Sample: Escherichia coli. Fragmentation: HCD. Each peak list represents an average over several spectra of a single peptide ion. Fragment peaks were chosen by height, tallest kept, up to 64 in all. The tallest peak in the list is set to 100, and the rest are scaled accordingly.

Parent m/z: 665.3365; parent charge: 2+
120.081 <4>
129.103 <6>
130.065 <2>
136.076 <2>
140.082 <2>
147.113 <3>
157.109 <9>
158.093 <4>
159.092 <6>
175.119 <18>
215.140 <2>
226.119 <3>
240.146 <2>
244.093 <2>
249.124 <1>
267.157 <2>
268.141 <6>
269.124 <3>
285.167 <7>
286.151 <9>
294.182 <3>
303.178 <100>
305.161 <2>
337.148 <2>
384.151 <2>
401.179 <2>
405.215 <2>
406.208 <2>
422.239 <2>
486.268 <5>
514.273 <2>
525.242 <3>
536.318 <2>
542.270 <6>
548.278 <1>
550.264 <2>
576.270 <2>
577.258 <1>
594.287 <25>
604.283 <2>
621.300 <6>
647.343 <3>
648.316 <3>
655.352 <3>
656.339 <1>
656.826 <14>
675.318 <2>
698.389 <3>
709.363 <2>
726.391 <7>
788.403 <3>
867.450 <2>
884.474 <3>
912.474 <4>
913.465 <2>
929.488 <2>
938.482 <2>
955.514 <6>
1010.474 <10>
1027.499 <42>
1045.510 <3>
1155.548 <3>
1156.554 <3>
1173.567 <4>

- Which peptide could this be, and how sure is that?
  {"RQGAELAWDQR": "near certain, 99%"}

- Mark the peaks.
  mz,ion
175.12,y1
303.18,y2
604.28,y4
675.32,y5
788.40,y6
1045.51,y9
1173.57,y10
285.17,b2
542.27,b5
655.35,b6
726.39,b7
912.47,b8
1027.50,b9
1155.55,b10
157.11,y1-18
158.09,y1-17
286.15,y2-17
401.18,y3-17
1156.55,y10-17
267.16,b2-18
268.14,b2-17
525.24,b5-17
709.36,b7-17
1010.47,b9-17
514.27,a5
698.39,a7
884.47,a8
656.34,parent-18^2
656.83,parent-17^2
244.09,DQ internal
159.09,imm(W)
913.47,b8 M+1